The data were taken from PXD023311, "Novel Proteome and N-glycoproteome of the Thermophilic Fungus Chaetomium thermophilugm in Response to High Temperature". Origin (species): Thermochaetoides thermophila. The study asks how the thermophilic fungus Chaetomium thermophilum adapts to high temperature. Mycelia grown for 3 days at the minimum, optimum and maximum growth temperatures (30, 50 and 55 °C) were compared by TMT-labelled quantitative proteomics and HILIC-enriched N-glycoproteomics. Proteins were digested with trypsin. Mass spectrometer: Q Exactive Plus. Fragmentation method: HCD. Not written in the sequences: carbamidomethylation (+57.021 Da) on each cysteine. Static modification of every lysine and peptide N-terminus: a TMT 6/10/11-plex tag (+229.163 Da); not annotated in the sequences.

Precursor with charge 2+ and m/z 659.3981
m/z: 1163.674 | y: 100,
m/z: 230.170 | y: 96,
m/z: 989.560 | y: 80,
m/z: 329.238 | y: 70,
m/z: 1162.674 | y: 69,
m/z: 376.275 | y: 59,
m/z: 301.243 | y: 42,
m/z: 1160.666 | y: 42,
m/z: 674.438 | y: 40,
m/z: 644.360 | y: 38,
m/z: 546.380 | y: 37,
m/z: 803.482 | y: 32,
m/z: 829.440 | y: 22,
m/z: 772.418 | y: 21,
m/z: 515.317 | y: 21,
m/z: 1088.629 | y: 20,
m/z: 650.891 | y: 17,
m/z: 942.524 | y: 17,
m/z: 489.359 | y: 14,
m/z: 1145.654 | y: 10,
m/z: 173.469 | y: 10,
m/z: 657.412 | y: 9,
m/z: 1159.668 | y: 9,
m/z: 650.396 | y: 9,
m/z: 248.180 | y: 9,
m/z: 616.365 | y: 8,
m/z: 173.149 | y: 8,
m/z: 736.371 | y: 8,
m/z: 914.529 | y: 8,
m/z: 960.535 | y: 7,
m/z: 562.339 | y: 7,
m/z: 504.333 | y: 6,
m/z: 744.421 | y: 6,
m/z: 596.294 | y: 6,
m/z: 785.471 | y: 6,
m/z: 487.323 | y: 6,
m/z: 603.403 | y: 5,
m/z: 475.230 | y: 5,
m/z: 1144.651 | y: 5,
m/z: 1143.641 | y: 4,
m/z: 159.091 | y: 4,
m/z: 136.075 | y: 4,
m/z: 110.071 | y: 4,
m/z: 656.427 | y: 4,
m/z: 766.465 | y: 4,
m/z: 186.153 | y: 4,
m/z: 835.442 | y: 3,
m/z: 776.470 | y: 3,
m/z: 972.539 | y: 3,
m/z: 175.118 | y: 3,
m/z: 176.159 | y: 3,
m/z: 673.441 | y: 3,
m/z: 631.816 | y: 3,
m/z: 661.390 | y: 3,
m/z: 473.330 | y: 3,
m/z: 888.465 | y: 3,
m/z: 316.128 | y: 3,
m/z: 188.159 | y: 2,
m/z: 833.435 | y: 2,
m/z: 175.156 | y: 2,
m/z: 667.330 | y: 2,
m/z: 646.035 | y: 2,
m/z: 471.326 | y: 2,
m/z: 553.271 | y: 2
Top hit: VWEQGIK
Confidence in the match: very high, 99%
Alternative assignments: nothing close
Modifications: only the fixed ones
Formula: C56[13C]8H102N12[15N]2O15
Monoisotopic mass: 1316.7858 Da
Error: -3.2 ppm
Share of listed intensity explained: 63%
Backbone bonds with an ion: 6 of 6
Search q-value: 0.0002
Neutral mass: 1316.782 Da
Residues whose order the peaks leave open: none
Assignments:
m/z: 1163.674 | y: 100 | annotation: ?,
m/z: 230.170 | y: 96 | annotation: intact tag,
m/z: 989.560 | y: 80 | annotation: y6,
m/z: 329.238 | y: 70 | annotation: b1,
m/z: 1162.674 | y: 69 | annotation: ?,
m/z: 376.275 | y: 59 | annotation: y1,
m/z: 301.243 | y: 42 | annotation: a1,
m/z: 1160.666 | y: 42 | annotation: ?,
m/z: 674.438 | y: 40 | annotation: y4,
m/z: 644.360 | y: 38 | annotation: b3,
m/z: 546.380 | y: 37 | annotation: y3,
m/z: 803.482 | y: 32 | annotation: y5,
m/z: 829.440 | y: 22 | annotation: b5,
m/z: 772.418 | y: 21 | annotation: b4,
m/z: 515.317 | y: 21 | annotation: b2,
m/z: 1088.629 | y: 20 | annotation: ?,
m/z: 650.891 | y: 17 | annotation: p-NH3²⁺,
m/z: 942.524 | y: 17 | annotation: b6,
m/z: 489.359 | y: 14 | annotation: y2,
m/z: 1145.654 | y: 10 | annotation: ?,
m/z: 173.469 | y: 10 | annotation: ?,
m/z: 657.412 | y: 9 | annotation: y4-NH3,
m/z: 1159.668 | y: 9 | annotation: ?,
m/z: 650.396 | y: 9 | annotation: p-H2O²⁺,
m/z: 248.180 | y: 9 | annotation: ?,
m/z: 616.365 | y: 8 | annotation: a3,
m/z: 173.149 | y: 8 | annotation: ?,
m/z: 736.371 | y: 8 | annotation: ?,
m/z: 914.529 | y: 8 | annotation: a6,
m/z: 960.535 | y: 7 | annotation: ?,
m/z: 562.339 | y: 7 | annotation: ?,
m/z: 504.333 | y: 6 | annotation: ?,
m/z: 744.421 | y: 6 | annotation: a4,
m/z: 596.294 | y: 6 | annotation: ?,
m/z: 785.471 | y: 6 | annotation: y5-H2O,
m/z: 487.323 | y: 6 | annotation: a2,
m/z: 603.403 | y: 5 | annotation: ?,
m/z: 475.230 | y: 5 | annotation: ?,
m/z: 1144.651 | y: 5 | annotation: ?,
m/z: 1143.641 | y: 4 | annotation: ?,
m/z: 159.091 | y: 4 | annotation: W immonium,
m/z: 136.075 | y: 4 | annotation: ?,
m/z: 110.071 | y: 4 | annotation: ?,
m/z: 656.427 | y: 4 | annotation: y4-H2O,
m/z: 766.465 | y: 4 | annotation: ?,
m/z: 186.153 | y: 4 | annotation: ?,
m/z: 835.442 | y: 3 | annotation: ?,
m/z: 776.470 | y: 3 | annotation: ?,
m/z: 972.539 | y: 3 | annotation: y6-NH3,
m/z: 175.118 | y: 3 | annotation: ?,
m/z: 176.159 | y: 3 | annotation: ?,
m/z: 673.441 | y: 3 | annotation: ?,
m/z: 631.816 | y: 3 | annotation: ?,
m/z: 661.390 | y: 3 | annotation: ?,
m/z: 473.330 | y: 3 | annotation: ?,
m/z: 888.465 | y: 3 | annotation: ?,
m/z: 316.128 | y: 3 | annotation: int(WE),
m/z: 188.159 | y: 2 | annotation: ?,
m/z: 833.435 | y: 2 | annotation: ?,
m/z: 175.156 | y: 2 | annotation: ?,
m/z: 667.330 | y: 2 | annotation: ?,
m/z: 646.035 | y: 2 | annotation: ?,
m/z: 471.326 | y: 2 | annotation: ?,
m/z: 553.271 | y: 2 | annotation: ?